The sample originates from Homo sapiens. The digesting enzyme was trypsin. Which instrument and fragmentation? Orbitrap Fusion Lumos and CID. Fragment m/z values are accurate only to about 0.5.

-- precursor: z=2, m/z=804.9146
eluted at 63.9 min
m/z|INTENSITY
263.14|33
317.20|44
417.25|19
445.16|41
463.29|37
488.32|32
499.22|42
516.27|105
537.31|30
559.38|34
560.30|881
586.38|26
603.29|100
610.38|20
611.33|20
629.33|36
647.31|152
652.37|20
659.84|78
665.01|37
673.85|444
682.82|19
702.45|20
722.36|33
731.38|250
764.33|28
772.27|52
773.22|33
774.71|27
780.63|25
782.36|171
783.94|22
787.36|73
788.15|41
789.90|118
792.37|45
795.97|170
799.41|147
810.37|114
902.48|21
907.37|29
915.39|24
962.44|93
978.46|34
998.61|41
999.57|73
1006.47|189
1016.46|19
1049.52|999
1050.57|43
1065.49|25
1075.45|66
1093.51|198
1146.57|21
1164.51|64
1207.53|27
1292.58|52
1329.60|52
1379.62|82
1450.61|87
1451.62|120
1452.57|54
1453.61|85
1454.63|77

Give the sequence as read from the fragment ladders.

The precursor has m/z 804.9146 and charge 2+, which gives a neutral mass of 1607.815 Da.

y series read C-terminus first; origin at water plus a proton (19.018):
y2 263.14: +244.12 = possibly D + E, or F + P, or L/I + M, or M(+15.99) + P (order not shown)
y4 516.27: +253.13 = possibly P + R (order not shown)
y5 603.29: +87.02 = S
y6 702.45: +99.16 = V
y7 799.41: +96.96 = P
y8 962.44: +163.03 = Y
y9 1049.52: +87.08 = S
y10 1164.51: +114.99 = D
y11 1292.58: +128.07 = Q
Last y ion to whole peptide (MH+): 316.24 = S with the terminal +229.16

Series: b; read from: N-terminus; start: a proton (1.007):
b1 317.20: +316.19 = S with the terminal +229.16
b2 445.16: +127.96 = Q
b3 560.30: +115.14 = D
b4 647.31: +87.01 = S
b5 810.37: +163.06 = Y
b6 907.37: +97.00 = P
b7 1006.47: +99.10 = V
b8 1093.51: +87.04 = S

Sequence with mass gaps: [+229.1629]-SQDSYPVS(253.13 Da)(244.12 Da).

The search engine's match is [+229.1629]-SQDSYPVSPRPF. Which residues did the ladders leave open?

Gap 253.13 -> PR (253.154)
Gap 244.12 -> PF (244.121)
The whole peptide comes to 1607.815 Da, against 1607.815 measured.

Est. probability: 99%
Assignments: y2 (263.14), y4 (516.27), y5 (603.29), y6 (702.45), y7 (799.41), y8 (962.44), y9 (1049.52), y10 (1164.51), y11 (1292.58), b1 (317.20), b2 (445.16), b3 (560.30), b4 (647.31), b5 (810.37), b6 (907.37), b7 (1006.47), b8 (1093.51), b10++ (673.85), y4-NH3 (499.22), y10-H2O (1146.57), b4-H2O (629.33), b5-H2O (792.37), b8-H2O (1075.45), b10-NH3 (1329.60), a2 (417.25), a7 (978.46), a8 (1065.49), a5 or y7-NH3 (782.36), precursor-H2O++ (795.97), y9 isotope (1050.57)